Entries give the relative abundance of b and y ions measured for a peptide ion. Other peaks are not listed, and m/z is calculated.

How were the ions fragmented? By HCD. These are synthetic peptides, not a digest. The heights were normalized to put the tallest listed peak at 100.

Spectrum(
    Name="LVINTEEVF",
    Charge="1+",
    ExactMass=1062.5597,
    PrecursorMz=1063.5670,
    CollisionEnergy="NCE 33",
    peaks=[(166.09, 12, "y(1)"), (213.16, 100, "b(2)"), (265.15, 11, "y(2)"), (326.24, 26, "b(3)"), (440.29, 28, "b(4)"), (541.33, 26, "b(5)"), (670.38, 20, "b(6)"), (799.42, 29, "b(7)")]
)

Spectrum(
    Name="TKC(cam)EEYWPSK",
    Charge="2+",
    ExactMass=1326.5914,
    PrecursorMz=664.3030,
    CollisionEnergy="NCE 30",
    peaks=[(147.11, 12, "y(1)"), (230.15, 43, "b(2)"), (234.14, 13, "y(2)"), (331.20, 94, "y(3)"), (390.18, 17, "b(3)"), (517.28, 21, "y(4)"), (519.22, 4, "b(4)"), (547.73, 1, "b(8)^2+"), (549.73, 3, "y(8)^2+"), (613.78, 24, "y(9)^2+"), (648.27, 7, "b(5)"), (680.34, 12, "y(5)"), (809.38, 13, "y(6)"), (811.33, 11, "b(6)"), (938.43, 24, "y(7)"), (997.41, 30, "b(7)"), (1094.46, 3, "b(8)"), (1098.46, 100, "y(8)"), (1181.49, 1, "b(9)")]
)

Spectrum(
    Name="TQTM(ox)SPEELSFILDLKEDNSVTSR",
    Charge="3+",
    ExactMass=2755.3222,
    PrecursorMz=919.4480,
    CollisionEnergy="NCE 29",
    peaks=[(175.12, 10, "y(1)"), (230.11, 84, "b(2)"), (331.16, 20, "b(3)"), (363.20, 12, "y(3)"), (478.20, 9, "b(4)"), (518.26, 7, "y(9)^2+"), (549.30, 6, "y(5)"), (565.23, 10, "b(5)"), (574.80, 14, "y(10)^2+"), (632.31, 6, "y(11)^2+"), (663.34, 25, "y(6)"), (688.85, 12, "y(12)^2+"), (745.40, 6, "y(13)^2+"), (778.37, 14, "y(7)"), (818.93, 13, "y(14)^2+"), (862.45, 19, "y(15)^2+"), (907.41, 48, "y(8)"), (918.99, 16, "y(16)^2+"), (983.51, 16, "y(17)^2+"), (1035.51, 32, "y(9)"), (1048.03, 9, "y(18)^2+"), (1096.56, 100, "y(19)^2+"), (1140.07, 72, "y(20)^2+"), (1148.59, 35, "y(10)"), (1213.59, 26, "y(21)^2+"), (1263.62, 32, "y(11)"), (1264.12, 41, "y(22)^2+"), (1376.70, 32, "y(12)"), (1489.79, 13, "y(13)"), (1636.85, 10, "y(14)"), (1723.89, 12, "y(15)")]
)

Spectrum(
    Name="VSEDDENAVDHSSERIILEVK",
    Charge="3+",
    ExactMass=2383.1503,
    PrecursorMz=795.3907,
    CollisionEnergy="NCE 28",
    peaks=[(147.11, 39, "y(1)"), (187.11, 50, "b(2)"), (246.18, 61, "y(2)"), (375.22, 7, "y(3)"), (431.18, 7, "b(4)"), (488.31, 14, "y(4)"), (546.20, 11, "b(5)"), (587.35, 7, "y(10)^2+"), (655.88, 32, "y(11)^2+"), (713.39, 46, "y(12)^2+"), (762.92, 18, "y(13)^2+"), (798.44, 43, "y(14)^2+"), (855.46, 50, "y(15)^2+"), (860.33, 11, "b(8)"), (919.98, 36, "y(16)^2+"), (977.50, 54, "y(17)^2+"), (1035.01, 68, "y(18)^2+"), (1070.00, 46, "b(19)^2+"), (1099.53, 54, "y(19)^2+"), (1119.53, 14, "b(20)^2+"), (1143.05, 100, "y(20)^2+"), (1310.74, 11, "y(11)")]
)

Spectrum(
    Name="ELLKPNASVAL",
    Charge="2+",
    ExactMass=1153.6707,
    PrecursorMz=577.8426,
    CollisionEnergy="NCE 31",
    peaks=[(132.10, 66, "y(1)"), (203.14, 100, "y(2)"), (243.13, 25, "b(2)"), (302.21, 3, "y(3)"), (356.22, 7, "b(3)"), (383.73, 3, "b(7)^2+"), (427.24, 10, "b(8)^2+"), (484.31, 3, "b(4)"), (671.37, 8, "y(7)"), (766.45, 13, "b(7)"), (799.47, 8, "y(8)"), (853.48, 68, "b(8)"), (912.55, 10, "y(9)"), (952.55, 35, "b(9)"), (1023.58, 10, "b(10)")]
)

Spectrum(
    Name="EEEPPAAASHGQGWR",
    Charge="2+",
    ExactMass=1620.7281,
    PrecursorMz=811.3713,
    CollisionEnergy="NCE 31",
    peaks=[(175.12, 2, "y(1)"), (259.09, 3, "b(2)"), (418.22, 1, "y(3)"), (520.75, 2, "y(10)^2+"), (569.28, 11, "y(11)^2+"), (603.30, 5, "y(5)"), (617.81, 100, "y(12)^2+"), (682.33, 3, "y(13)^2+"), (724.31, 2, "b(7)"), (740.36, 4, "y(6)"), (746.85, 2, "y(14)^2+"), (795.35, 2, "b(8)"), (827.39, 7, "y(7)"), (898.43, 9, "y(8)"), (969.46, 7, "y(9)"), (1040.50, 4, "y(10)"), (1137.55, 16, "y(11)"), (1234.61, 10, "y(12)")]
)

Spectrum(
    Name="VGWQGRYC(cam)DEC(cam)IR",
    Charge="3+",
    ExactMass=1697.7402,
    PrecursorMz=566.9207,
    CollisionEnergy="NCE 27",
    peaks=[(157.10, 7, "b(2)"), (175.12, 3, "y(1)"), (343.18, 4, "b(3)"), (448.23, 2, "y(3)"), (471.24, 1, "b(4)"), (577.28, 6, "y(4)"), (586.25, 1, "y(8)^2+"), (614.76, 44, "y(9)^2+"), (678.79, 49, "y(10)^2+"), (692.30, 3, "y(5)"), (706.28, 2, "b(11)^2+"), (771.83, 32, "y(11)^2+"), (800.34, 100, "y(12)^2+"), (852.33, 2, "y(6)"), (1015.40, 1, "y(7)")]
)

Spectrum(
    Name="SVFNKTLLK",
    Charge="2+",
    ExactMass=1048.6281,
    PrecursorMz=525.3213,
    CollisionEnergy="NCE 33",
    peaks=[(147.11, 34, "y(1)"), (187.11, 36, "b(2)"), (260.20, 12, "y(2)"), (334.18, 4, "b(3)"), (358.74, 4, "y(6)^2+"), (373.28, 9, "y(3)"), (432.27, 49, "y(7)^2+"), (448.22, 3, "b(4)"), (474.33, 18, "y(4)"), (481.81, 9, "y(8)^2+"), (602.42, 16, "y(5)"), (677.36, 7, "b(6)"), (716.47, 40, "y(6)"), (790.45, 6, "b(7)"), (863.53, 100, "y(7)"), (903.53, 4, "b(8)")]
)

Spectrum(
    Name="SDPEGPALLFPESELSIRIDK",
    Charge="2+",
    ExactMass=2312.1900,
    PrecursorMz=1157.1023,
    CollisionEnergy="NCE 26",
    peaks=[(654.27, 3, "b(7)"), (767.36, 8, "b(8)"), (880.44, 11, "b(9)"), (914.51, 6, "y(16)^2+"), (943.03, 14, "y(17)^2+"), (1027.51, 14, "b(10)"), (1056.07, 100, "y(19)^2+"), (1084.05, 3, "b(20)^2+"), (1286.70, 17, "y(11)"), (1433.76, 8, "y(12)"), (1546.85, 3, "y(13)")]
)